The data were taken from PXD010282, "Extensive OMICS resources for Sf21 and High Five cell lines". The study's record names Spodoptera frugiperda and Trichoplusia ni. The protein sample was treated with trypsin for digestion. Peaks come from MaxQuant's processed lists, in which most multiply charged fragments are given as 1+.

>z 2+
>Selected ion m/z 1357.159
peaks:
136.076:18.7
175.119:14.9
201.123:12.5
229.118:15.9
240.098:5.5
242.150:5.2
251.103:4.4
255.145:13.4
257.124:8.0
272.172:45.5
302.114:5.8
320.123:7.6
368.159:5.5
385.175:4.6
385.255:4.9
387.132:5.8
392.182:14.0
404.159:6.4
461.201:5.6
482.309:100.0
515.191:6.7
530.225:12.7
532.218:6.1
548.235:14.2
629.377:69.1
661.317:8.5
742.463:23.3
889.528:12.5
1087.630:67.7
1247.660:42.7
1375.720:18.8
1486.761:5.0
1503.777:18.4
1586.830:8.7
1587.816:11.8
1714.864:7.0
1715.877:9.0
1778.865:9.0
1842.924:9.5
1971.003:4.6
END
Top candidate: DIYSSLQQQM(ox)QQC(cam)PTFLFPLPR
Conf.: near certain, 99%
Molecular formula: C121H185N31O36S2
Bonds covered: 14 of 21
Protein match: ATP synthase mitochondrial F1 complex assembly factor 1 (LOC118270114, A0A2H1V782)
Position in protein: 149-170
Taxon: Spodoptera frugiperda
Precursor neutral mass: 2712.303 Da
Order not fixed by the main ion series: D1-I2, S4-Q8, Q9-M10, P14-T15
Assigned peaks: imm. Y (136.076); y1 (175.119); a2 (201.123); b2 (229.118); LQ internal (242.150); YS internal (251.103); y2-NH3 (255.145); QQ internal (257.124); y2 (272.172); y3 (385.255); b3 (392.182); QQM(ox) internal (404.159); b4-H2O (461.201); y4 (482.309); QQQM(ox) internal (532.218); b5-H2O (548.235); y5 (629.377); b6-H2O (661.317); y6 (742.463); y7 (889.528); y9 (1087.630); y10 (1247.660); y11 (1375.720); y12-NH3 (1486.761); y12 (1503.777); y14-CH4SO (1714.864); y14-CH4SO+i (1715.877); y14 (1778.865); y15-CH4SO (1842.924); y16-CH4SO (1971.003)